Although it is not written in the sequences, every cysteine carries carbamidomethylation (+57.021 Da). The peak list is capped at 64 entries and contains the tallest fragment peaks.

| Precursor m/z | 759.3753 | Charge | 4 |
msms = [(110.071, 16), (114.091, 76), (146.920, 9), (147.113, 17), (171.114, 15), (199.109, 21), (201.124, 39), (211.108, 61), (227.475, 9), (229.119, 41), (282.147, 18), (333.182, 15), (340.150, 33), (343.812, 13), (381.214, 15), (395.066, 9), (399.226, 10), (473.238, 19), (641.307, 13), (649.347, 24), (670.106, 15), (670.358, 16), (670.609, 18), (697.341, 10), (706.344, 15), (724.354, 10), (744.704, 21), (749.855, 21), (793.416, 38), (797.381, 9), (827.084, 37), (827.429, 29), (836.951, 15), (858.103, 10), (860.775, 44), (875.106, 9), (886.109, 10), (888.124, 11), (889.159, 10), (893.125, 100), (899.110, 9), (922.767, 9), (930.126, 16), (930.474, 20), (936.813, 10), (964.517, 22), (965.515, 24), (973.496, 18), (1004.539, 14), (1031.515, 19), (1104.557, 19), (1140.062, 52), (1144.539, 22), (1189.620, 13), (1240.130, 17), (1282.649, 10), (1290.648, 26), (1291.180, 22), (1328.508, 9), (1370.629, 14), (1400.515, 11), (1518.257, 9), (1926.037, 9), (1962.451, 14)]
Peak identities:
- 147.113: y1 +K
- 473.238: y5
- 1144.539: y11
- 641.307: y12++ +H
- 797.381: y16++
- 973.496: y19++ +VRP
- 649.347: y19+++
- 1104.557: y21++ +FD
- 1140.062: y22++ +A
- 1189.620: y23++ +V
- 793.416: y23+++
- 1240.130: y24++ +T
- 827.084: y24+++
- 1290.648: y25++ +T
- 860.775: y25+++
- 893.125: y26+++ +P
- 229.119: b2 +[Acetyl]-VS
- 827.429: b8
- 964.517: y19-H2O++
- 211.108: b2-H2O
- 340.150: b3-H2O
- 114.091: a1
- 201.124: a2
- 171.114: internal VA
- 199.109: internal PT
- 399.226: internal PTTV
- 110.071: H immonium
ID: [Acetyl]-VSEPTTVAFDVRPGGVVHSFSHNVGPGDK, probability 0.90
Modified residues: acetylation on the N-terminus
Explained intensity: 62%
Bonds covered: 13 of 28
From protein: Myeloid-derived growth factor (MYDGF, Q969H8)
Location: 32-60
Precursor neutral mass: 3033.472 Da
Order taken from the database: V1-S2, F9-D10, V11-P13, G14-V17, S19-V24, G25-D28

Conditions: The analysed material came from Homo sapiens. Ions fragmented via HCD.